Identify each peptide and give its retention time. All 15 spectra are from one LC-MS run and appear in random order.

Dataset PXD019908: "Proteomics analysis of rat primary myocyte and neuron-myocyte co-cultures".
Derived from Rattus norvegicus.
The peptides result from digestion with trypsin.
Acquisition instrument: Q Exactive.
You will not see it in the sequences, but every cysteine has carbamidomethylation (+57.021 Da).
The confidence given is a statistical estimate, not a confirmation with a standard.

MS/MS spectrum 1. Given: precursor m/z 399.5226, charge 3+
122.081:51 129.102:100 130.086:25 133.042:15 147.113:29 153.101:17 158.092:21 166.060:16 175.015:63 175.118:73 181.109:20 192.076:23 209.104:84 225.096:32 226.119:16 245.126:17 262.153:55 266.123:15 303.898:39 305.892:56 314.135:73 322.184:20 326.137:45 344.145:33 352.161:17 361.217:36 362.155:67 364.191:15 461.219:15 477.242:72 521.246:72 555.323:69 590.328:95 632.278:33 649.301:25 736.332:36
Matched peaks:
133.042  imm. C(cam)
158.092  y1-NH3
175.118  y1
181.109  y3++
225.096  b2
245.126  y2-NH3
262.153  y2
344.145  b3-H2O
361.217  y3
362.155  b3
461.219  b4
521.246  y4
632.278  y5-NH3
649.301  y5
736.332  y6
Best hit: HSHVSQCVSR (confidence 0.99)
Retention time: 21.2 min

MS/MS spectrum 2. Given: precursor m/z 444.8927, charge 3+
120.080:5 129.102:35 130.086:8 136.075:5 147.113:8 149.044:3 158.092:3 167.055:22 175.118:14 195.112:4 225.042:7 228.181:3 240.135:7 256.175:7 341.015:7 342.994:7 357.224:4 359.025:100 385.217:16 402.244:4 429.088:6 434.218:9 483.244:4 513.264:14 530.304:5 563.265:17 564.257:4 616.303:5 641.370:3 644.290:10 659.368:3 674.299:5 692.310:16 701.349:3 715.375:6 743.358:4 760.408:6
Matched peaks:
120.080  b2-NH3++
158.092  y1-NH3
175.118  y1
228.181  a2
256.175  b2
357.224  a3
385.217  b3
434.218  y3
641.370  b5
Best hit: RVEQKEECVR (confidence 0.99)
Retention time: 22.6 min

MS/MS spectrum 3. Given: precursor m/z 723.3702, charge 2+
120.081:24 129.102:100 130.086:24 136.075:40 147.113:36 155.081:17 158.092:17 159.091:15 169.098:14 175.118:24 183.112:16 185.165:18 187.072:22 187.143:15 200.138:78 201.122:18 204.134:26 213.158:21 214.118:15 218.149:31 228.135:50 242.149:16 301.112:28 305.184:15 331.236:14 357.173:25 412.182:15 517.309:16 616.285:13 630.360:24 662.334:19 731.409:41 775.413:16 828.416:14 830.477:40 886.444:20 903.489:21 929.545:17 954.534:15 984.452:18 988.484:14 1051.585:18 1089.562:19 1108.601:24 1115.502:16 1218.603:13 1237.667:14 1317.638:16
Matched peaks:
129.102  y1-H2O
130.086  y1-NH3
147.113  y1
200.138  a2
204.134  y2
228.135  b2
357.173  b3
616.285  b5
630.360  y6
731.409  y7
830.477  y8
929.545  y9
1089.562  y10
1218.603  y11
Best hit: NLECVVTGLQQGK (confidence 0.99)
Retention time: 73.1 min

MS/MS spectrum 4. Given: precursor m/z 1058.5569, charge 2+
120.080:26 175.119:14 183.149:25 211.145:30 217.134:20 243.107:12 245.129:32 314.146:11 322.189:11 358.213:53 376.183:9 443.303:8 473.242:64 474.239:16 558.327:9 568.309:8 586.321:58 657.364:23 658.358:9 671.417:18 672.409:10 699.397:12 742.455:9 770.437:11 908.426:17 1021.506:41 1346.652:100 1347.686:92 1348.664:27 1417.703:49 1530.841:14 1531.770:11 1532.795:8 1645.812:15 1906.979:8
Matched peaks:
120.080  imm. F
175.119  y1
183.149  a2
211.145  b2
217.134  int(PF-CO)
243.107  int(NQ)
245.129  int(PF)
322.189  y2
358.213  b3
376.183  int(FLD)
558.327  a5
568.309  b5-H2O
586.321  b5
699.397  b6
770.437  b7
908.426  y8
1021.506  y9
1346.652  y12
1417.703  y13
1645.812  y15
Best hit: LPFLDIAPLDIGGTNQEFR (confidence 0.99)
Retention time: 122.0 min

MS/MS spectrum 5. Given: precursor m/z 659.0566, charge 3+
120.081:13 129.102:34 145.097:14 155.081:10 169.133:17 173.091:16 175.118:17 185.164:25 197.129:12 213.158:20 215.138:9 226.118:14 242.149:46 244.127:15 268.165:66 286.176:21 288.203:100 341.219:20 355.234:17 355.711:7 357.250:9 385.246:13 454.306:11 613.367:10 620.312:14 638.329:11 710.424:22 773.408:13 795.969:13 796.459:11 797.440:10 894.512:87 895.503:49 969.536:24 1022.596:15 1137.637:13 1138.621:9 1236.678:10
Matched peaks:
145.097  a2
155.081  b2-H2O
173.091  b2
175.118  y1
185.164  int(LV-CO)
197.129  int(TL-H2O)
213.158  int(LV)
215.138  int(TL)
242.149  int(LQ)
244.127  int(DK)
268.165  b3-H2O
286.176  b3
288.203  y2
341.219  int(VLQ)
355.234  int(LQI)
355.711  y6++
357.250  a4
385.246  b4
613.367  y5
710.424  y6
795.969  y14++
797.440  y7
894.512  y8
1022.596  y9
1137.637  y10
1236.678  y11
Best hit: ATLVLQIVDKPSPPLDIR (confidence 0.99)
Retention time: 95.6 min

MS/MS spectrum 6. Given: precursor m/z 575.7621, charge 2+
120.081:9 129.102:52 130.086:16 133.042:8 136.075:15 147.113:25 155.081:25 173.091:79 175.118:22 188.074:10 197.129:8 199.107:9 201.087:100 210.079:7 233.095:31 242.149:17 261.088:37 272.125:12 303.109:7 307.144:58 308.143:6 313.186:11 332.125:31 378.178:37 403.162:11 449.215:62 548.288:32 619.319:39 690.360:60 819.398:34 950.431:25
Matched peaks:
129.102  y1-H2O
130.086  y1-NH3
133.042  imm. C(cam)
147.113  y1
173.091  a2
201.087  b2
233.095  int(EM-CO)
242.149  int(AAV)
261.088  int(EM)
303.109  int(AAC)
307.144  y2
313.186  int(AAVA)
332.125  b3
378.178  y3
403.162  int(MEAA)
449.215  y4
548.288  y5
619.319  y6
690.360  y7
819.398  y8
950.431  y9
Best hit: AEMEAAVAACK (confidence 0.99)
Retention time: 44.3 min

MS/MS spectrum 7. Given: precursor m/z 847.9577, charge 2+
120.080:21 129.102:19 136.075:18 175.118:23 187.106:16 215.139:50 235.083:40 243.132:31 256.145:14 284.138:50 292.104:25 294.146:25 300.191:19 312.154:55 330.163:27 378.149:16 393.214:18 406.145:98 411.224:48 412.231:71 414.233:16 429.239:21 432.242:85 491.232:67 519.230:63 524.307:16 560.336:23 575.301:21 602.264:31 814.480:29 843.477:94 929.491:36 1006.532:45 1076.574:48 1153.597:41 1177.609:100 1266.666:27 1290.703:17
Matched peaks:
120.080  imm. F
129.102  y1-H2O
136.075  imm. Y
187.106  int(SV)
215.139  a2
243.132  b2
256.145  int(PW-CO)
284.138  int(PW)
300.191  int(LSV)
312.154  b3-H2O
330.163  b3
411.224  b4-H2O
412.231  int(PWK)
414.233  y4-H2O
429.239  b4
432.242  y4
524.307  b5-H2O
560.336  y5
843.477  y7
1006.532  y8
1153.597  y9
1266.666  y10
Best hit: ELSVLFYPWKPTSK (confidence 0.99)
Retention time: 98.7 min

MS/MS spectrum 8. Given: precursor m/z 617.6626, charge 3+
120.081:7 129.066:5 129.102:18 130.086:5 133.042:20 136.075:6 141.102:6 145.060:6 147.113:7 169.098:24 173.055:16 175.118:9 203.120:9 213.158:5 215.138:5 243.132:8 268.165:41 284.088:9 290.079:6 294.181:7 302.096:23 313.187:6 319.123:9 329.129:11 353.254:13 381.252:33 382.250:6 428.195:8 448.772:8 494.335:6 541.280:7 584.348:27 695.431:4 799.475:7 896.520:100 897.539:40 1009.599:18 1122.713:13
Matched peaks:
133.042  imm. C(cam)
141.102  int(PA-CO)
145.060  a2
169.098  int(PA)
173.055  b2
175.118  y1
213.158  int(VI)
268.165  int(PAV)
284.088  b3-H2O
290.079  int(EC)
302.096  b3
313.187  int(PSK)
428.195  int(CPAV)
448.772  y8++
584.348  y5
695.431  y13++
799.475  y7
896.520  y8
1009.599  y9
1122.713  y10
Best hit: DGECPAVIIPSKPLAQR (confidence 0.99)
Retention time: 70.8 min

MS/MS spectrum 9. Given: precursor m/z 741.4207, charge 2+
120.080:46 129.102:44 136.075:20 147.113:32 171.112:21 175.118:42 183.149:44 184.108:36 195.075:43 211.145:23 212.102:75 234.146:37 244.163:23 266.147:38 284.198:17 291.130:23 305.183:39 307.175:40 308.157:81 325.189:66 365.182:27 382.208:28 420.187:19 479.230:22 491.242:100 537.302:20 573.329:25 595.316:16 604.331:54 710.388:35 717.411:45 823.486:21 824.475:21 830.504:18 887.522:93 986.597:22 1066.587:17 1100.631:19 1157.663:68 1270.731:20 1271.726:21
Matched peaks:
129.102  y1-H2O
147.113  y1
171.112  int(LG)
183.149  int(PL-CO)
184.108  a2
195.075  b2-NH3
211.145  int(PL)
212.102  b2
234.146  y2
284.198  int(GLL)
305.183  y3
307.175  b3-H2O
308.157  b3-NH3
325.189  b3
365.182  b4-NH3
382.208  b4
479.230  b5-NH3
491.242  y5
595.316  b6
604.331  y6
717.411  y7
830.504  y8
887.522  y9
986.597  y10
1100.631  y11
1157.663  y12
1270.731  y13
1271.726  y13 isotope
Best hit: NPLGNVGLLIGEASK (confidence 0.99)
Retention time: 98.0 min

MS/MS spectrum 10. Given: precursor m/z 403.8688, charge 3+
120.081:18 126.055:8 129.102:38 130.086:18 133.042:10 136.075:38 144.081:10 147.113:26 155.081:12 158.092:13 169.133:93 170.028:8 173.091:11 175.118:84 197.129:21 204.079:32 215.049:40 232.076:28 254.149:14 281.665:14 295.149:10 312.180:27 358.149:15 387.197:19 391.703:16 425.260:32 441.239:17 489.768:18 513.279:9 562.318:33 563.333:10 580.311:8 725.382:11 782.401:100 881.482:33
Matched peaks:
133.042  imm. C(cam)
136.075  imm. Y
158.092  y1-NH3
169.133  int(PV-CO)
175.118  y1
197.129  int(PV)
204.079  a2
232.076  b2
254.149  int(PVG)
281.665  y4++
295.149  y2-NH3
312.180  y2
358.149  int(GYH)
391.703  y6++
425.260  y3
441.239  y7++
489.768  y8++
562.318  y4
725.382  y5
782.401  y6
881.482  y7
Best hit: ACPVGYHLHR (confidence 0.99)
Retention time: 38.8 min

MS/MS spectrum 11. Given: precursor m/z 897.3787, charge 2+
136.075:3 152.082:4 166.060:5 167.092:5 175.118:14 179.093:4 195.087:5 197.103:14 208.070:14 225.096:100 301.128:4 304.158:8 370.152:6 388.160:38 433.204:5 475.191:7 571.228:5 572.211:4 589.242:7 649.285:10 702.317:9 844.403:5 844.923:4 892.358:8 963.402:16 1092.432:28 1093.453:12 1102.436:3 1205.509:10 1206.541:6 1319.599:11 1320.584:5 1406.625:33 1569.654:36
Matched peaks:
136.075  imm. Y
175.118  y1
197.103  a2
225.096  b2
301.128  int(HY)
304.158  y2
370.152  b3-H2O
388.160  b3
433.204  y3
475.191  b4
571.228  b5-H2O
572.211  b5-NH3
589.242  b5
649.285  y5
702.317  b6
892.358  y7
963.402  y8
1092.432  y9
1205.509  y10
1406.625  y12
1569.654  y13
Best hit: SHYSNIEANESEEER (confidence 0.99)
Retention time: 36.6 min

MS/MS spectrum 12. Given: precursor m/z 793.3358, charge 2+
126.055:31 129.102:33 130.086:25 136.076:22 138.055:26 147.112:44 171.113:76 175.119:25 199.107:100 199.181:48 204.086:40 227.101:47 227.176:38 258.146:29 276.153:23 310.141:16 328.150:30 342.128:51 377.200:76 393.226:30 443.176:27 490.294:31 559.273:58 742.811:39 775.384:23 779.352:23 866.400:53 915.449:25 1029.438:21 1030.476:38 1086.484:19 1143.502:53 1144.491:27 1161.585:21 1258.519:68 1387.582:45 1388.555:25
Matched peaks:
129.102  y1-H2O
130.086  y1-NH3
136.076  imm. Y
147.112  y1
171.113  a2
199.107  b2
227.101  int(PE)
258.146  y2-H2O
276.153  y2
310.141  b3-H2O
328.150  b3
342.128  int(PED)
377.200  y3
443.176  b4
490.294  y4
742.811  y13++
779.352  y6
866.400  y7
1029.438  y8
1086.484  y9
1143.502  y10
1258.519  y11
1387.582  y12
Best hit: TPEDGGYSCEITEK (confidence 0.99)
Retention time: 47.7 min

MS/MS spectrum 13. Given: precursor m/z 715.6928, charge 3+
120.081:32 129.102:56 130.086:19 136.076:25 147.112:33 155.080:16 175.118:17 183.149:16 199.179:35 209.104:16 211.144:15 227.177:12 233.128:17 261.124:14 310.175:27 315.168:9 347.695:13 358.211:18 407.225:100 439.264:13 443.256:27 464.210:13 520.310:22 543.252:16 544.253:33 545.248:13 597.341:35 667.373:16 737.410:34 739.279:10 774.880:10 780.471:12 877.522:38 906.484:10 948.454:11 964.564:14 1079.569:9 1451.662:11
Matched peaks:
120.081  imm. F
129.102  b2++
130.086  y1-NH3
136.076  imm. Y
147.112  y1
155.080  int(PG)
183.149  int(PL-CO)
211.144  int(PL)
233.128  int(PY-CO)
261.124  int(PY)
310.175  y2
347.695  b7++
358.211  int(PLF)
407.225  y3
439.264  y7++
443.256  b4
464.210  int(PGPPD)
520.310  y4
597.341  b6
667.373  y5
774.880  y13++
780.471  y6
877.522  y7
906.484  b9
964.564  y8
1079.569  y9
1451.662  y12
Best hit: KKGEPGPPDCDSPLFLPYK (confidence 0.99)
Retention time: 76.1 min

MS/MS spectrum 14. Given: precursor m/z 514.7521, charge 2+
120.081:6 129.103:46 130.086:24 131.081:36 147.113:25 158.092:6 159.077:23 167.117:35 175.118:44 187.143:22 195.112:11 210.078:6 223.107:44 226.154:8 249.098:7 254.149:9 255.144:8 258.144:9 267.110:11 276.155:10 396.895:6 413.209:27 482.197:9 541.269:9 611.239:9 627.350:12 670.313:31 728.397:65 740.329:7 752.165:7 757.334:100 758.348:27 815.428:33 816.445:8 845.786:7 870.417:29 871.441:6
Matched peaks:
129.103  y1-H2O
130.086  y1-NH3
131.081  a2
147.113  y1
159.077  b2
249.098  int(HE-H2O)
254.149  b3-H2O
258.144  y2-H2O
267.110  int(HE)
276.155  y2
413.209  y3
482.197  int(SEQH)
541.269  y4
670.313  y5
740.329  y6-NH3
757.334  y6
870.417  y7
Best hit: GTLSEQHEK (confidence 0.99)
Retention time: 21.8 min

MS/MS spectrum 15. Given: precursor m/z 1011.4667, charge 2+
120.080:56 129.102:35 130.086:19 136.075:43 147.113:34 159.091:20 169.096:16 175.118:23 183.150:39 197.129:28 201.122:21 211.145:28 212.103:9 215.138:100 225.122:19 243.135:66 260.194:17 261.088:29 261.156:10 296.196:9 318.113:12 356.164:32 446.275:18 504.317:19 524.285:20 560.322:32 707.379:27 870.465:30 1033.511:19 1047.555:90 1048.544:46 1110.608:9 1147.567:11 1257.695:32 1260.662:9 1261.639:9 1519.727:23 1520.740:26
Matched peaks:
120.080  imm. F
129.102  y1-H2O
130.086  y1-NH3
136.075  imm. Y
147.113  y1
159.091  imm. W
215.138  a2
225.122  b2-H2O
243.135  b2
260.194  y2
318.113  int(MEG)
356.164  b3-H2O
446.275  y3
560.322  y4
707.379  y5
870.465  y6
1033.511  y7
1147.567  y8
1260.662  y9
1519.727  y12
1520.740  y12 isotope
Best hit: ELMEGSDLNYYFNWIK (confidence 0.99)
Retention time: 114.1 min